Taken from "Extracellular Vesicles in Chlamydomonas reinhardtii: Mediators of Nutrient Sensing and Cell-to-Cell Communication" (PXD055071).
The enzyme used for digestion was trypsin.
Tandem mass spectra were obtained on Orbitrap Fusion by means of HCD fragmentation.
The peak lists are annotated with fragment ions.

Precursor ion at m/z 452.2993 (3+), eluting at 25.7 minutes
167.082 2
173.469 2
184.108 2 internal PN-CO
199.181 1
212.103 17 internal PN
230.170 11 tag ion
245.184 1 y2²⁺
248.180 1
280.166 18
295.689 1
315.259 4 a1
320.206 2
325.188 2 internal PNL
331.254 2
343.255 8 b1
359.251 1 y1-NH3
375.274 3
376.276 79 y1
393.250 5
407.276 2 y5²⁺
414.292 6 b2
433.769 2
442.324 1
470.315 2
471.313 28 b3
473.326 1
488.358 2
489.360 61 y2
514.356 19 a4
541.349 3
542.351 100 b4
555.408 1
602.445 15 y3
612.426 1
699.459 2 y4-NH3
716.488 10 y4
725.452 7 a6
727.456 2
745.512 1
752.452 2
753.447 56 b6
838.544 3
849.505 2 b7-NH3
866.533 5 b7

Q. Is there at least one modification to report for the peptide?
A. Yes. The peptide carries the following: a TMT 6/10/11-plex tag on the N-terminus and a TMT 6/10/11-plex tag on K9.

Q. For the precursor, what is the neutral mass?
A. 1353.876 Da, obtained as 3 × (m/z − 1.00728).

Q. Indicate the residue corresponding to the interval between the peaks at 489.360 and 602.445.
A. That is a gap of 113.085, so it matches leucine or isoleucine (L/I) (residue mass 113.084).

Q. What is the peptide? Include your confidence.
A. (tmt)-IAGAPNLLK(tmt) (very strong, 99%)

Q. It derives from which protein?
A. Uncharacterized protein (CHLRE_09g392867v5, A0A2K3DCH9), residues 2557 to 2565; the same sequence is also encoded elsewhere (other genes: 1).

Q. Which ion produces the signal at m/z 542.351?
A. The m/z 542.351 peak is b4, meaning the first 4 residues (IAGA), charge 1+.